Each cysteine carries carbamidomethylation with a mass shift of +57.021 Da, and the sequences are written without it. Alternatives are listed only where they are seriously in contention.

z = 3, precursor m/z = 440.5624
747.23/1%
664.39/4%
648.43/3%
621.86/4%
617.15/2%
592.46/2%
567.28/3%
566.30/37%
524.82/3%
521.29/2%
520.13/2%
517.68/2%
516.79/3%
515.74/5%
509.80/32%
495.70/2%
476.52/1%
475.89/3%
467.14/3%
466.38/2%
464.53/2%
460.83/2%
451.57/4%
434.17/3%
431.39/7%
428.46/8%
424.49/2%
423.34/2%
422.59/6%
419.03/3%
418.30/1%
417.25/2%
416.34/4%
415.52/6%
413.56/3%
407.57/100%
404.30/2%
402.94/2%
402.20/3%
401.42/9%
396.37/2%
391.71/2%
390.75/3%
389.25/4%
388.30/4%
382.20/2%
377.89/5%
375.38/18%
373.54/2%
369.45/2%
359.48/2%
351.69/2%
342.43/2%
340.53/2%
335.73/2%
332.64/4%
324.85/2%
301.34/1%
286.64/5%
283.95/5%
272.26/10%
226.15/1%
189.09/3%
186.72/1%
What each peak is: {"y2": 272.26, "y5": 664.39, "y9²⁺": 509.80, "b2": 189.09, "b10-H3PO4²⁺": 475.89, "y10²⁺ or y5-H3PO4": 566.30, "parent-H3PO4³⁺": 407.57}
Rank 1: STLPASVPKS(+79.97)PR (confidence 95%)
PTMs: phosphorylation on S10
Elemental formula: C54H95N16O20P
Calculated mass: 1318.6646 Da
Matched intensity: 51%
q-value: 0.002
Precursor neutral mass: 1318.665 Da

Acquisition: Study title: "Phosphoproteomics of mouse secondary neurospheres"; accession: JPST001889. Species sampled: Mus musculus. The study asks whether chitinase-like protein 3 (CHIL3), secreted by endothelial colony-forming cells, acts as a niche factor for neural stem cells. Mouse secondary neurospheres were cultured with recombinant CHIL3 or with control medium plus FGF-2 and EGF for 3 or 7 days, and their phosphoproteomes were compared by label-free nanoLC-MS/MS. Conditions of this sample: material: secondary neurospheres (neural stem cells). The protease used was trypsin. Instrument | LTQ Orbitrap. Fragment m/z values are accurate only to about 0.5.